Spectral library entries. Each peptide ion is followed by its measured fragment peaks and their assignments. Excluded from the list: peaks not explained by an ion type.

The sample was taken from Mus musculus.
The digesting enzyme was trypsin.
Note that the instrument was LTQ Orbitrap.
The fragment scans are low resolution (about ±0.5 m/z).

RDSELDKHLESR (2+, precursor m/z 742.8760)
peak 262.11 I=15 y2
peak 272.22 I=9 b2
peak 488.22 I=6 b4
peak 601.49 I=5 b5
peak 641.46 I=8 y5
peak 664.91 I=6 y11++
peak 698.47 I=7 b6-H2O
peak 699.37 I=18 b6-NH3
peak 700.49 I=7 b6-NH3 M+1
peak 716.46 I=100 b6
peak 717.41 I=40 b6 M+1
peak 734.22 I=80 precursor-H2O++
peak 751.51 I=5 y6-H2O
peak 769.51 I=84 y6
peak 770.54 I=33 y6 M+1
peak 844.43 I=7 b7
peak 997.70 I=5 y8
peak 1213.68 I=14 y10
peak 1214.61 I=8 y10 M+1
peak 1223.72 I=14 b10
peak 1224.69 I=9 b10 M+1
Probability: 0.99